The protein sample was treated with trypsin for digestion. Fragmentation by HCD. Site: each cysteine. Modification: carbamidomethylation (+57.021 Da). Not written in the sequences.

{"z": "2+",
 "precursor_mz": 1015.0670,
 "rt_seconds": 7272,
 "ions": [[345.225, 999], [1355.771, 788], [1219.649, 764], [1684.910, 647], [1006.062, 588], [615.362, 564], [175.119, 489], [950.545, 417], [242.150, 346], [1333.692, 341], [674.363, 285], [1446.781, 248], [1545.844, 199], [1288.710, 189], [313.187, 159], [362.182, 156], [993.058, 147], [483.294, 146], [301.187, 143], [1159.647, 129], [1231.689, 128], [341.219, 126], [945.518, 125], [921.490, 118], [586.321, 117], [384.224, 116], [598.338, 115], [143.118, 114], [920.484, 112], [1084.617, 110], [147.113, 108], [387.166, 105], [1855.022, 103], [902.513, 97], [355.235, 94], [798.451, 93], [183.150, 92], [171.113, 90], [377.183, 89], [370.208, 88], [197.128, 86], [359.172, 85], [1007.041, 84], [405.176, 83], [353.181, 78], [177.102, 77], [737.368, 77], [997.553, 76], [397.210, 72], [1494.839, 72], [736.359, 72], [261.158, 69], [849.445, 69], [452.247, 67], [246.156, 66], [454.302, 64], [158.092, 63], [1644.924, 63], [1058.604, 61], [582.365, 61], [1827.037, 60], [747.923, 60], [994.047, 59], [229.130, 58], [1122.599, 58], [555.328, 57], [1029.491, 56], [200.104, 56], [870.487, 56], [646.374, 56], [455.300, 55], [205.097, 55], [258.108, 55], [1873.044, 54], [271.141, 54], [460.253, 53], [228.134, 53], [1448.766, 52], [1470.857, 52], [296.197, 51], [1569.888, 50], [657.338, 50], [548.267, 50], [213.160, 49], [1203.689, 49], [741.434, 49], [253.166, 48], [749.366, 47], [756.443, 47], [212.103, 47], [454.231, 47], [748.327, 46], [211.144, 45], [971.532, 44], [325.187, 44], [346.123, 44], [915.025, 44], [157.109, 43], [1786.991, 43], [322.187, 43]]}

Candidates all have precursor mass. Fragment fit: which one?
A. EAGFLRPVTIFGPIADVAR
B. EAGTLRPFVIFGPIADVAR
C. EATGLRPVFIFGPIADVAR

The answer is EAGFLRPVTIFGPIADVAR, option A.

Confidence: confident
Peaks accounted for:
143.118 → internal-VA-CO
157.109 → y1-H2O
158.092 → y1-NH3
171.113 → internal-VA
175.119 → y1
177.102 → internal-GF-CO
183.150 → internal-PI-CO
197.128 → internal-PV
205.097 → internal-GF
211.144 → internal-PI
229.130 → y2-NH3
246.156 → y2
258.108 → b3
261.158 → internal-FL
345.225 → y3
377.183 → a4
387.166 → b4-H2O
397.210 → internal-PIAD
405.176 → b4
460.253 → y4
657.338 → b6-NH3
674.363 → b6
741.434 → y7
747.923 → y14-NH3^2+
756.443 → y14^2+
798.451 → y8
870.487 → b8
915.025 → y17^2+
945.518 → y9
950.545 → y18^2+
971.532 → b9
1006.062 → prec-H2O^2+
1058.604 → y10
1084.617 → b10
1159.647 → y11
1203.689 → a11
1231.689 → b11
1288.710 → b12
1355.771 → y13
1494.839 → y14-NH3
1569.888 → b15
1684.910 → b16
1855.022 → b18